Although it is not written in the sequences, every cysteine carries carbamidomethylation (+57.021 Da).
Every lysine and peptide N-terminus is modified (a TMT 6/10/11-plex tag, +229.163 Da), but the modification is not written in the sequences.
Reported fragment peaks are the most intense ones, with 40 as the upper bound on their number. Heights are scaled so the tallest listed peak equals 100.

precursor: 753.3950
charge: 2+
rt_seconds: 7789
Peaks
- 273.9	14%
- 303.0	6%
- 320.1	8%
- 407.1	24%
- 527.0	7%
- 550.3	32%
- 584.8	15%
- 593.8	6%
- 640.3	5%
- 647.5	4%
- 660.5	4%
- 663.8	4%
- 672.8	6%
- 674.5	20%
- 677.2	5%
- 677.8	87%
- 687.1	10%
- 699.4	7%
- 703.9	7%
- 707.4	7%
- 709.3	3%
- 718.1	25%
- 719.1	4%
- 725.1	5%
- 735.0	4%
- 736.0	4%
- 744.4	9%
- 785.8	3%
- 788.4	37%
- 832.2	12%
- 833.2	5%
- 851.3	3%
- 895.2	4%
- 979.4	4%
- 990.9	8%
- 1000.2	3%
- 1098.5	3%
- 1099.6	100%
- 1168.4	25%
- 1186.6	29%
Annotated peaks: y2 +WD 320.1, y3 +S 407.1, y6 +PDV 718.1, y7 +N 832.2, y8 +F 979.4, b4 674.5, b5 +N 788.4, b8 +PDV 1099.6, b9 +S 1186.6, y2-NH3 303.0, parent-H2O++ 744.4, y6 13C 719.1, y7 13C 833.2
Likeliest peptide: LALFNPDVSWD
Certainty: secure
PTMs: only the fixed ones
Chemical formula: C68[13C]4H105N14[15N]O20
Explained intensity: 50%
Backbone bonds with an ion: 5 of 10
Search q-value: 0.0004
From protein: Cytochrome c oxidase subunit NDUFA4 (Ndufa4, Q62425)
Protein positions: 36-46
Observed mass: 1504.775 Da

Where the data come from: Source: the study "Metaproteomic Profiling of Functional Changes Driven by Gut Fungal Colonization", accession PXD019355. The sample under study is from Mus musculus. Experimental condition: material: jejunal tissue. The digesting enzyme was trypsin. Which instrument and fragmentation? Orbitrap Fusion Lumos and CID. Fragment masses are of low resolution, good to about 0.5 m/z.